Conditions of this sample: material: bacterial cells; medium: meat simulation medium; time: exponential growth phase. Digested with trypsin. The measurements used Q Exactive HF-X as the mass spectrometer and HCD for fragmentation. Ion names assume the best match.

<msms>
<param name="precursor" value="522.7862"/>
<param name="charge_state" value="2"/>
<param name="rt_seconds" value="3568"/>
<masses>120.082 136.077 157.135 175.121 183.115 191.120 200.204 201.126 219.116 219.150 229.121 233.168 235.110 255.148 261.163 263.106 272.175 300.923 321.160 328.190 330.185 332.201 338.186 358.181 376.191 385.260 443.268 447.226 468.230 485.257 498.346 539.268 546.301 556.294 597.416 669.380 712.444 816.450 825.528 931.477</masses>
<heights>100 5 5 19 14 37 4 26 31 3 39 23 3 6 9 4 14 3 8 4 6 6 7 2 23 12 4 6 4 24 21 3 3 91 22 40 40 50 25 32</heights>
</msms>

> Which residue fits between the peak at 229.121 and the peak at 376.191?
The gap is 147.070, which matches phenylalanine (F), residue mass 147.068.

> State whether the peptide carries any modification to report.
Negative.

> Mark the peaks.
y1 175.12
y2 338.19
y3 485.26
y4 556.29
y5 669.38
y6 816.45
y7 931.48
b2 229.12
b3 376.19
y2-NH3 321.16
y3-NH3 468.23
y4-NH3 539.27
b3-H2O 358.18
a2 201.13
int. FL-CO 233.17
int. DF-CO 235.11
int. FL 261.16
int. DF 263.11
imm F 120.08
imm Y 136.08

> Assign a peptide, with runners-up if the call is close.
LDFLAFYR - 99%
Probably mixed in: AFIDVLIPR (2+, m/z 522.32): b2 219.12, y2 272.18, b3 332.20, y3 385.26, b4 447.23, y4 498.35, b5 546.30, y5 597.42, y6 712.44, y7 825.53